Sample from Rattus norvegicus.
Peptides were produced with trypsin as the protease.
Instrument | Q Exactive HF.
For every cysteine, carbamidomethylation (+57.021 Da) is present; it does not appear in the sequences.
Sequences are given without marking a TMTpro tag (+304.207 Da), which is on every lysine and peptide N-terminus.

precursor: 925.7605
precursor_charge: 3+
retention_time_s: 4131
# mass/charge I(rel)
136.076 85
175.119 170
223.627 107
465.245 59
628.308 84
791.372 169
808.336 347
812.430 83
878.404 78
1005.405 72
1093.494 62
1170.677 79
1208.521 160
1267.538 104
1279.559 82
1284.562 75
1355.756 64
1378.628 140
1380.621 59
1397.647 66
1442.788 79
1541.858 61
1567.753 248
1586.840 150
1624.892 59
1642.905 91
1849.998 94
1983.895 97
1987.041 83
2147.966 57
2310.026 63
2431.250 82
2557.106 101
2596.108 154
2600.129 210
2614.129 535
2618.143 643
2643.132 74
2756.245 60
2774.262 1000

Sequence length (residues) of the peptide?
The peptide has 20 residues.

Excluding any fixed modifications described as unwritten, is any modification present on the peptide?
No.

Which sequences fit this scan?
CYYSNTDAVIYVVDSCDRDR - very strong, 99%

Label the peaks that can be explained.
y6: 808.336
y13: 1567.753
y1: 175.119
b3: 791.372
b7: 1208.521
b9: 1378.628
y3++: 223.627
y10-NH3: 1267.538
Imm-Y: 136.076
b2: 628.308
b8: 1279.559
b4: 878.404
y10: 1284.562
y8-NH3: 1005.405
y11: 1397.647
b6: 1093.494
y11-NH3: 1380.621
b1: 465.245
y18: 2147.966